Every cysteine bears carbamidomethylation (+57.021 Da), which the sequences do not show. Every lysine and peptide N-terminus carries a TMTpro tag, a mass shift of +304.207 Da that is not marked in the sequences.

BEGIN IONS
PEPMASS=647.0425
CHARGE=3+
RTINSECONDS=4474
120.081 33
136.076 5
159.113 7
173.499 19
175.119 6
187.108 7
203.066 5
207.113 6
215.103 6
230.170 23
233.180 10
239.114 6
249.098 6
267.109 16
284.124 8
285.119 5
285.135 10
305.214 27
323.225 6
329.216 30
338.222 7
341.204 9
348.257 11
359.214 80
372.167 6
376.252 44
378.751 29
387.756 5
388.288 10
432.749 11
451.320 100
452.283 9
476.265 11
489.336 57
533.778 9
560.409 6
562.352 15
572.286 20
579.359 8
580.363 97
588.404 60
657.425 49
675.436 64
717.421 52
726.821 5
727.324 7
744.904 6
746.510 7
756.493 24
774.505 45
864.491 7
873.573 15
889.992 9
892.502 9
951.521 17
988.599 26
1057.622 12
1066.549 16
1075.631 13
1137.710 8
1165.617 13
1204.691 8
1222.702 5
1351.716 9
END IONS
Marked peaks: 451.32 y1, 580.36 y2, 359.21 y3^2, 675.44 b4, 588.40 b3, 489.34 b2, 717.42 y3, 657.43 b4-18, 774.51 b5, 376.25 b1, 120.08 imm(F), 305.21 tag ion, 988.60 b7, 756.49 b5-18, 951.52 y5, 267.11 internal-HE, 1066.55 y6, 873.57 b6, 562.35 y2-18, 1165.62 y7, 1075.63 b8, 1057.62 b8-18, 432.75 y4^2, 476.27 y5^2, 348.26 a1, 285.14 internal-FH, 533.78 y6^2, 1351.72 y9, 1204.69 b9-18, 864.49 y4, 746.51 a5, 159.11 internal-VS-28, 187.11 internal-VS, 215.10 internal-VD, 560.41 a3, 372.17 internal-SFH, 249.10 internal-HE-18, 239.11 internal-HE-28, 744.90 b11^2, 203.07 internal-DS, 1222.70 b9
Peptide: ALVSVVDSFHEK
Match confidence: 0.99
Mods: only the fixed ones; Molecular formula: C76[13C]14H145N17[15N]4O25; Calculated monoisotopic mass: 1938.1072 Da; Share of listed intensity explained: 80%

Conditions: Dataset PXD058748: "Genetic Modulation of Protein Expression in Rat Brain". The sample under study is from Rattus norvegicus. Experimental condition: material: whole brain. Proteins were subjected to digestion with trypsin. Tandem mass spectra were obtained on Orbitrap Fusion by means of HCD fragmentation.